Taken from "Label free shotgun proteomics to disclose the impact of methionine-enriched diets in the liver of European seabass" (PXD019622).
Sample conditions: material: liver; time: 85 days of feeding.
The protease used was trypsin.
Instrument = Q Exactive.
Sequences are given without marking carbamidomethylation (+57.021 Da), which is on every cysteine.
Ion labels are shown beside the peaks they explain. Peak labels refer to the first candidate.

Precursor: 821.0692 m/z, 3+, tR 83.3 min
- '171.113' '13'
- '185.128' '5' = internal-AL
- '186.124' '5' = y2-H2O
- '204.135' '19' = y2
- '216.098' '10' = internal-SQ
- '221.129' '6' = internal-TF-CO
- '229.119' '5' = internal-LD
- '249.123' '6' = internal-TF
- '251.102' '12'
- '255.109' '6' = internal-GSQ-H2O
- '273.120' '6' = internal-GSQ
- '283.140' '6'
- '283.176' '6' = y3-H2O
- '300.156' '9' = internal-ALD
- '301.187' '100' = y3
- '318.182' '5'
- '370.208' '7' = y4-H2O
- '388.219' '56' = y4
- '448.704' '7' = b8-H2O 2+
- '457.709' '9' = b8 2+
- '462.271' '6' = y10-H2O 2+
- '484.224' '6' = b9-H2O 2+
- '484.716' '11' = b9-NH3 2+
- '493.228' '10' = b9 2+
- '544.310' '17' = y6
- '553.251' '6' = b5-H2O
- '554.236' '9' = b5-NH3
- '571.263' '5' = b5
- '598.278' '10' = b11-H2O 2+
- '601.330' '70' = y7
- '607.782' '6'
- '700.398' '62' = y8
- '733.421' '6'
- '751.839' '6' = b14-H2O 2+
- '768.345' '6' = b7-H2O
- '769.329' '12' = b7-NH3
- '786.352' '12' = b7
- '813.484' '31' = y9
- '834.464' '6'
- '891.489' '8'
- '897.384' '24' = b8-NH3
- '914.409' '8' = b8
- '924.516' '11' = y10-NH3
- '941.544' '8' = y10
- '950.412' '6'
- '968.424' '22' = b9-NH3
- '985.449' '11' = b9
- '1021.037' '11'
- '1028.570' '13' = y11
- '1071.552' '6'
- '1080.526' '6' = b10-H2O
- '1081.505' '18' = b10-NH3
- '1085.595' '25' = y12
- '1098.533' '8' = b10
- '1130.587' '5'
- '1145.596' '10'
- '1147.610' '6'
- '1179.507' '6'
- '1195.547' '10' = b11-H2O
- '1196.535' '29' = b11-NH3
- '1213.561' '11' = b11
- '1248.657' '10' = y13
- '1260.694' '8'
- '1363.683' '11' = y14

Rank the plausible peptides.
- QGTFHSQQALDYGSQLVGGVSPGK (90%)

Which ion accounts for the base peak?
Peak at m/z 301.187, assigned y3: the last 3 residues (PGK), charge 1+.

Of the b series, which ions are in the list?
b5, b7, b8, b9, b10 and b11.

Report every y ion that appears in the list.
y2, y3, y4, y6, y7, y8, y9, y10, y11, y12, y13 and y14.